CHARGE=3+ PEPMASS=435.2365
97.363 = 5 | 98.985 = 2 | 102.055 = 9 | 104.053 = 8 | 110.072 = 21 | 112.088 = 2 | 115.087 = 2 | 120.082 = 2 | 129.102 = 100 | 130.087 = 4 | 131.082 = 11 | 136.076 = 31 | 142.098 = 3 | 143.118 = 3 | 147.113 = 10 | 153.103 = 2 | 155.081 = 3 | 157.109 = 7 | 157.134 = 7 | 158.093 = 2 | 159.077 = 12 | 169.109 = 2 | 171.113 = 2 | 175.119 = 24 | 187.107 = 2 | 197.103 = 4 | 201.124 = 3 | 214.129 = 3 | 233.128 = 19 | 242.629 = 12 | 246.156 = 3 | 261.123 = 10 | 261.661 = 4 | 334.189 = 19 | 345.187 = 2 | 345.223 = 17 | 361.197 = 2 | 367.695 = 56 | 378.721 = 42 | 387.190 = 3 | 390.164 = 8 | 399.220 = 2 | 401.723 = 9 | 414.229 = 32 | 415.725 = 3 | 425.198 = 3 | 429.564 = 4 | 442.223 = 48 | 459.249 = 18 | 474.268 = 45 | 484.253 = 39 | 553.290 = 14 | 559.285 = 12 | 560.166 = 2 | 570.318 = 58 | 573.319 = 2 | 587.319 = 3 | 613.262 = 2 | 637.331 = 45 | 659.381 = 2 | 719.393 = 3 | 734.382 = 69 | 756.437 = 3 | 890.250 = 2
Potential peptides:
- RGPMKPYEVAR	high
PTMs: none | Mass error: +0.8 ppm | Explained intensity: 61% | Bond coverage: 8 of 10 | Protein: Amino acid/amide ABC transporter ATP-binding protein 1, HAAT family (Pden_0049, A1AY22) | Observed mass: 1302.688 Da | Residues whose order the peaks leave open: R1-G2, P3-M4
Peak assignments:
102.055 → imm E
104.053 → imm M
112.088 → imm R-NH3
136.076 → imm Y
143.118 → internal VA-CO
155.081 → internal GP
157.109 → y1-H2O+
158.093 → y1-NH3+
171.113 → internal VA
175.119 → y1+
197.103 → b2-NH3+
214.129 → b2+
233.128 → internal PY-CO
246.156 → y2+
261.123 → internal PY
334.189 → b6++
345.223 → y3+
367.695 → y6++
390.164 → internal PYE
414.229 → a4+
415.725 → b7++
425.198 → b4-NH3+
429.564 → parent-NH3+++
442.223 → b4+
474.268 → y4+
553.290 → b5-NH3+
570.318 → b5+
637.331 → y5+
734.382 → y6+

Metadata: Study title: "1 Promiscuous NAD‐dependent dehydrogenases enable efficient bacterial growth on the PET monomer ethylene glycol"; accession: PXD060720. Taxon: Paracoccus denitrificans SD1. Sample details: material: cells. The digestion used trypsin. The fragmentation method was HCD, and the measurements were made on Orbitrap Exploris 480.